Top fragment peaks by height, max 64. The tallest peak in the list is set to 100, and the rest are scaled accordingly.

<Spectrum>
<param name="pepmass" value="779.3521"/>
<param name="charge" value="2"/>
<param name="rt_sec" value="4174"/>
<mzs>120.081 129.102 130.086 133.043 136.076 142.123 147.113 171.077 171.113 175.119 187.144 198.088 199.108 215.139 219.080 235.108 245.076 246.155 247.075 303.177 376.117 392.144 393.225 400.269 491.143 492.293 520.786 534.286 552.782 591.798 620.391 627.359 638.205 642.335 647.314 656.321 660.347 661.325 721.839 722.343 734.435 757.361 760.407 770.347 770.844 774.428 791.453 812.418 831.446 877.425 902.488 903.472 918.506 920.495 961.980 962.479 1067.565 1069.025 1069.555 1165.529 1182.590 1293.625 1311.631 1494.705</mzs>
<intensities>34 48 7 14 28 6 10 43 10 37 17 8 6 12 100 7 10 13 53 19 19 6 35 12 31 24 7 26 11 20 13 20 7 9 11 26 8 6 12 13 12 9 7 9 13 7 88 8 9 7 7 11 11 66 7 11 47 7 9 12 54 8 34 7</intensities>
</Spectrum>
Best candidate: DMEDFEGNKVFAR, very high
Elemental formula: C67H100N18O23S
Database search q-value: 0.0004
Cleavage: one end was not made by the enzyme
Stretches of unproven order: none
Ions assigned:
- a2+, 219.08
- y7+, 791.45
- y8+, 920.50
- y10+, 1182.59
- b2+, 247.08
- y9+, 1067.57
- y1+, 175.12
- y3+, 393.23
- imm. F, 120.08
- y11+, 1311.63
- b4+, 491.14
- y11++, 656.32
- y9++, 534.29
- y4+, 492.29
- y10++, 591.80
- b3+, 376.12
- precursor-NH3++, 770.84
- y2+, 246.16
- y5+, 620.39
- y12++ isotope, 722.34
- y12++, 721.84
- y6+, 734.44
- y11-H2O++, 647.31
- y8-NH3+, 903.47
- int(ED), 245.08
- precursor-H2O++, 770.35
- y11-H2O+, 1293.63
- y7-NH3+, 774.43
- y8-H2O+, 902.49
- int(EDF), 392.14

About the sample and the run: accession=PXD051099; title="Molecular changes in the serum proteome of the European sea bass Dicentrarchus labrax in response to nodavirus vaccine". Origin (species): Dicentrarchus labrax. Digested with trypsin. Run on Orbitrap Exploris 480.